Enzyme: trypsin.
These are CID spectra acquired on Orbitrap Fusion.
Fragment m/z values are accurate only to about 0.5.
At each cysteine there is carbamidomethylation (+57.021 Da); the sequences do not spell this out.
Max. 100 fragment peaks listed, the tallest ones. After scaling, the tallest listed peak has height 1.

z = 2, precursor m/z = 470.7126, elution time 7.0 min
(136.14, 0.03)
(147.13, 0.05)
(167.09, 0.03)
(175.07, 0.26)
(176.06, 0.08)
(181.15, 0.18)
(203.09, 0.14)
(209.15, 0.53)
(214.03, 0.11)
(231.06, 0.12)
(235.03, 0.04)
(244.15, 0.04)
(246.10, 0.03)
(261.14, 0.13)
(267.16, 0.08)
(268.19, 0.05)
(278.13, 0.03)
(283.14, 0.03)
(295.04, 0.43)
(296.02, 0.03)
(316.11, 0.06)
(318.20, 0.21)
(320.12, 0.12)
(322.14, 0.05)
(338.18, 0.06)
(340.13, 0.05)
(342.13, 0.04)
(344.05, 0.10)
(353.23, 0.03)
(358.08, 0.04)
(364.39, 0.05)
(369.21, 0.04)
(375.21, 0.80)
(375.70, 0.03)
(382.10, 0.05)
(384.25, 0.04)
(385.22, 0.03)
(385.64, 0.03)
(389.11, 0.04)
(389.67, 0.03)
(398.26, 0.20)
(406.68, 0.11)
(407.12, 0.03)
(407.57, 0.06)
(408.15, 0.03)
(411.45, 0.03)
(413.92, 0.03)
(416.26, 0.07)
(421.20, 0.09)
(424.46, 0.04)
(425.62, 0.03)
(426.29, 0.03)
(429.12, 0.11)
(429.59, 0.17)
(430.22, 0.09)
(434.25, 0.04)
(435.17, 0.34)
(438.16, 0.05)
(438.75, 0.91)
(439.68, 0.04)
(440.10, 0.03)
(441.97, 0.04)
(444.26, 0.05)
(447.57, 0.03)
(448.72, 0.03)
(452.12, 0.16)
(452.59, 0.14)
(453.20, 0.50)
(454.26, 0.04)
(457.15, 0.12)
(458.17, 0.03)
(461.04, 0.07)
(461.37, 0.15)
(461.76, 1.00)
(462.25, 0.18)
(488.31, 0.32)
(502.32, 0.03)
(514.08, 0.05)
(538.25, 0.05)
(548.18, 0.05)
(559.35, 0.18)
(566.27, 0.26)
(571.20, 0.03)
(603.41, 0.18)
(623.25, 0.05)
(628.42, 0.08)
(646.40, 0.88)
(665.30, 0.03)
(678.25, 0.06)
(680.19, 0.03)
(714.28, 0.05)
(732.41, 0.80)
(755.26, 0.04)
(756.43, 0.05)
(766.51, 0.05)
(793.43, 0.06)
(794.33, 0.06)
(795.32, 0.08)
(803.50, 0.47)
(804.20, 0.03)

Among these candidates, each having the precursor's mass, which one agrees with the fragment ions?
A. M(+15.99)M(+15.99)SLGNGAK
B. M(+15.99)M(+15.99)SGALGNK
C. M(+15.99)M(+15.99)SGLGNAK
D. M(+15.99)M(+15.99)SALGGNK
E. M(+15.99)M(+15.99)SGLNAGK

The answer is D.

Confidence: high, 99%
Marked peaks: precursor-H2O²⁺ = 461.76 | y7 = 646.40 | y4 = 375.21 | b4 = 453.20 | b2 = 295.04 | b4-H2O = 435.17 | y5 = 488.31 | b5 = 566.27 | y3 = 318.20 | y6 = 559.35 | y2 = 261.14 | a2 = 267.16 | b8 = 794.33 | y8 = 793.43 | y1 = 147.13 | b3 = 382.10 | b6 = 623.25 | y2-NH3 = 244.15 | b4 isotope = 454.26